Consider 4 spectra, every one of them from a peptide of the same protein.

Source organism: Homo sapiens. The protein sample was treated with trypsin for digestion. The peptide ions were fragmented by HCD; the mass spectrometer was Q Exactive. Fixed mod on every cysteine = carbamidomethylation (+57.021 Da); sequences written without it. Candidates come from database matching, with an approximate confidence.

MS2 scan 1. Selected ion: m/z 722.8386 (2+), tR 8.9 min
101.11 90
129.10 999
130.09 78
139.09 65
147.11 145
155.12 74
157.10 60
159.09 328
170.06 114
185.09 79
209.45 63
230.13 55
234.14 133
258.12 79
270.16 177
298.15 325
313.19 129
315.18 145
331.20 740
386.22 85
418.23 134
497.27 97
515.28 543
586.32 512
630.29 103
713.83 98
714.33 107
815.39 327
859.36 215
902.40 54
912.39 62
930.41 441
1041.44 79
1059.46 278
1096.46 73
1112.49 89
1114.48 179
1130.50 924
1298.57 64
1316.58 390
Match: KWAEDGGDAPSPSK - almost certain
Peak labels: 147.11 y1 | 234.14 y2 | 331.20 y3 | 418.23 y4 | 515.28 y5 | 586.32 y6 | 815.39 y9 | 1059.46 y11 | 1130.50 y12 | 1316.58 y13 | 315.18 b2 | 386.22 b3 | 630.29 b5 | 859.36 b8 | 1114.48 b11 | 1298.57 b13 | 129.10 y1-H2O | 130.09 y1-NH3 | 313.19 y3-H2O | 497.27 y5-H2O | 1041.44 y11-H2O | 1112.49 y12-H2O | 298.15 b2-NH3 | 912.39 b9-H2O | 1096.46 b11-H2O | 101.11 a1 | 713.83 precursor-H2O 2+ | 714.33 precursor-NH3 2+ | 157.10 int PS-CO | 185.09 int PS | 230.13 int WA-CO | 258.12 int WA | 159.09 W immonium

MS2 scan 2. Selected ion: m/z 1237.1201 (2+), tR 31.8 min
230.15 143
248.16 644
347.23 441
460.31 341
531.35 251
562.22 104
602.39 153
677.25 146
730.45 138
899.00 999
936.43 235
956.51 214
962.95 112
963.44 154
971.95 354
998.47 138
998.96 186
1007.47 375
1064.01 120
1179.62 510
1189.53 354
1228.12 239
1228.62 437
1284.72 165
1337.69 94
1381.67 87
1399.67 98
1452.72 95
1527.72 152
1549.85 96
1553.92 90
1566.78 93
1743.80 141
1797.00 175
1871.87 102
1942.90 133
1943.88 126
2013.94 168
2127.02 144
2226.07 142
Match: DGFGGQDGGELRPLQSEGAAALVTK - almost certain
Peak labels: 248.16 y2 | 347.23 y3 | 460.31 y4 | 531.35 y5 | 602.39 y6 | 730.45 y8 | 1284.72 y13 | 1553.92 y15 | 1797.00 y18 | 899.00 y18 2+ | 956.51 y19 2+ | 1179.62 y24 2+ | 562.22 b6 | 677.25 b7 | 1189.53 b12 | 1399.67 b14 | 1527.72 b15 | 1743.80 b17 | 1871.87 b19 | 936.43 b19 2+ | 1942.90 b20 | 971.95 b20 2+ | 2013.94 b21 | 1007.47 b21 2+ | 2127.02 b22 | 1064.01 b22 2+ | 2226.07 b23 | 230.15 y2-H2O | 1381.67 b14-H2O | 962.95 b20-H2O 2+ | 963.44 b20-NH3 2+ | 998.47 b21-H2O 2+ | 998.96 b21-NH3 2+ | 1228.12 precursor-H2O 2+ | 1228.62 precursor-NH3 2+

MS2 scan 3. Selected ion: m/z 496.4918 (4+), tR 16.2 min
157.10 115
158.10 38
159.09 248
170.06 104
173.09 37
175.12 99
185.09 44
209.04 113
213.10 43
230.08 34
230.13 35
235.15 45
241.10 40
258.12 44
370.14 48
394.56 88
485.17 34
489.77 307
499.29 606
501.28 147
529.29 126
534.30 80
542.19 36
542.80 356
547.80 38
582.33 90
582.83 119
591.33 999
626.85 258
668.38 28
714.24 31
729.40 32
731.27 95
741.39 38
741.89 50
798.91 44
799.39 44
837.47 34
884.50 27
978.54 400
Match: WAEDGGDAPSPSKRPWAR - almost certain
Peak labels: 175.12 y1 | 529.29 y4 | 499.29 y8 2+ | 542.80 y9 2+ | 591.33 y10 2+ | 394.56 y10 3+ | 626.85 y11 2+ | 741.39 y14 2+ | 798.91 y15 2+ | 258.12 b2 | 731.27 b7 | 534.30 y9-NH3 2+ | 582.33 y10-H2O 2+ | 582.83 y10-NH3 2+ | 230.13 a2 | 157.10 int PS-CO | 185.09 int PS | 230.08 int DGG | 159.09 W immonium | 741.89 y14 2+ M+1

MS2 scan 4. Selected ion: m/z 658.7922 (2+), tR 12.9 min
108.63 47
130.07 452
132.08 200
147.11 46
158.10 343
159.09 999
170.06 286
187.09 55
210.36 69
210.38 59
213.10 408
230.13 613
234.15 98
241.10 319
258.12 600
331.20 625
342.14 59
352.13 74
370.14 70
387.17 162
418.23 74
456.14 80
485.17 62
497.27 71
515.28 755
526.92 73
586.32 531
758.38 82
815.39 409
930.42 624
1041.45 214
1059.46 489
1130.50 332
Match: WAEDGGDAPSPSK - almost certain
Peak labels: 147.11 y1 | 234.15 y2 | 331.20 y3 | 418.23 y4 | 515.28 y5 | 586.32 y6 | 758.38 y8 | 815.39 y9 | 930.42 y10 | 1059.46 y11 | 1130.50 y12 | 258.12 b2 | 387.17 b3 | 497.27 y5-H2O | 1041.45 y11-H2O | 230.13 a2 | 159.09 W immonium

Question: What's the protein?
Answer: Prolyl hydroxylase EGLN2 (EGLN2, Q96KS0).

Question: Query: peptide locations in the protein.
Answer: DGFGGQDGGELRPLQSEGAAALVTK (78-102), KWAEDGGDAPSPSK (120-133), WAEDGGDAPSPSK (121-133), WAEDGGDAPSPSKRPWAR (121-138).

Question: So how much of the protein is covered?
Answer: 11%, that is 44 of 407 residues.